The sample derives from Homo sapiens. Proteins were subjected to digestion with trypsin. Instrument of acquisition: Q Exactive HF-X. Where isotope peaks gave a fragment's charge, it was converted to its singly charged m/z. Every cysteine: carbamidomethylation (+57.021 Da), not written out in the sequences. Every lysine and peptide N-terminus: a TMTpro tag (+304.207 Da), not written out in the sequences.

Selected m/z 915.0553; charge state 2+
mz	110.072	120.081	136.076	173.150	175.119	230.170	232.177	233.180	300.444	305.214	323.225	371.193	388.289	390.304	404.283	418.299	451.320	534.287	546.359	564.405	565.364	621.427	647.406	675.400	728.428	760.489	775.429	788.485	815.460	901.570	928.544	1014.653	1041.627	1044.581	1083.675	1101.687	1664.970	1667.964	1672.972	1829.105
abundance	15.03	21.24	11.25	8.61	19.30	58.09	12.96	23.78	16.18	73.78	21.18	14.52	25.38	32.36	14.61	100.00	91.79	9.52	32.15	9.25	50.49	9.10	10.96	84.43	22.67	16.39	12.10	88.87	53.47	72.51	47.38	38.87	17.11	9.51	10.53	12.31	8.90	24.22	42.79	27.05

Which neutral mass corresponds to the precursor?
1828.096 Da, i.e. (m/z − 1.00728) × 2.

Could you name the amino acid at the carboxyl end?
K = lysine.

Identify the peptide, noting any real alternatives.
1) LQELILSYNK: confident

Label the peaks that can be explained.
* 136.076 = immonium Y
* 305.214 = cleaved tag
* 371.193 = internal-QEL
* 390.304 = a1
* 418.299 = b1
* 451.320 = y1
* 546.359 = b2
* 565.364 = y2
* 647.406 = a3
* 675.400 = b3
* 728.428 = y3
* 760.489 = a4
* 788.485 = b4
* 815.460 = y4
* 901.570 = b5
* 928.544 = y5
* 1014.653 = b6
* 1041.627 = y6
* 1083.675 = b7-H2O
* 1101.687 = b7
* 1829.105 = p

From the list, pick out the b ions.
b1, b2, b3, b4, b5, b6 and b7.

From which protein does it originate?
Leucine-rich repeat-containing protein 39 (LRRC39, Q96DD0), residues 131 to 140.

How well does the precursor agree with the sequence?
Error in ppm: +0.3 (calculated m/z 915.0550).

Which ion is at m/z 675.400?
The ion at m/z 675.400 is b3, corresponding to the first 3 residues (LQE), charge 1+.